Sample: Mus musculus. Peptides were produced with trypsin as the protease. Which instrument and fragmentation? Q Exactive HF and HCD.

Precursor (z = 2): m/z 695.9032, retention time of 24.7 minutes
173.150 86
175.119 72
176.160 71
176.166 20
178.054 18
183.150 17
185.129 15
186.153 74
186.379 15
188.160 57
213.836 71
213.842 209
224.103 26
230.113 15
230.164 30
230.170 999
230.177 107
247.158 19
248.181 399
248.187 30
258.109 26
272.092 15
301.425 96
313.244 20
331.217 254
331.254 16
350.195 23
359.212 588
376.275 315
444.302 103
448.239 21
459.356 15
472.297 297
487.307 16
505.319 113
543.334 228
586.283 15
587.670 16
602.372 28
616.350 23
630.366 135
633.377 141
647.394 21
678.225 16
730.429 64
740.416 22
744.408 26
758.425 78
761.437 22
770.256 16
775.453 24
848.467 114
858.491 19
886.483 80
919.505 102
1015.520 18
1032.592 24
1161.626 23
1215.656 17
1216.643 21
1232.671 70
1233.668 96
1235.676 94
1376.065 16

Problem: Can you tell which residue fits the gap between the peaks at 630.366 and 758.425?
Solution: The separation is 128.059, consistent with glutamine (Q) at residue mass 128.059.

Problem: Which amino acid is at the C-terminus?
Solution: Lysine, i.e. K.

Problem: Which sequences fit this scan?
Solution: [TMT6plex]-ELASQQEK[TMT6plex]
Conf.: near certain

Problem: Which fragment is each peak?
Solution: 376.275 (y1), 505.319 (y2), 633.377 (y3), 761.437 (y4), 848.467 (y5), 919.505 (y6), 1032.592 (y7), 359.212 (b1), 472.297 (b2), 543.334 (b3), 630.366 (b4), 758.425 (b5), 886.483 (b6), 1015.520 (b7), 487.307 (y2-H2O), 616.350 (y3-NH3), 744.408 (y4-NH3), 740.416 (b5-H2O), 331.217 (a1), 444.302 (a2), 602.372 (a4), 730.429 (a5), 858.491 (a6), 185.129 (int. LA), 230.113 (int. QE-CO), 258.109 (int. QE), 230.170 (tag ion)

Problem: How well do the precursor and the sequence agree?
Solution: Taking 695.9007 as the calculated m/z, the error equals +3.5 ppm.

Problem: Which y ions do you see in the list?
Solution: y1, y2, y3, y4, y5, y6 and y7.

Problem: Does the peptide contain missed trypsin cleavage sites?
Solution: No site was missed.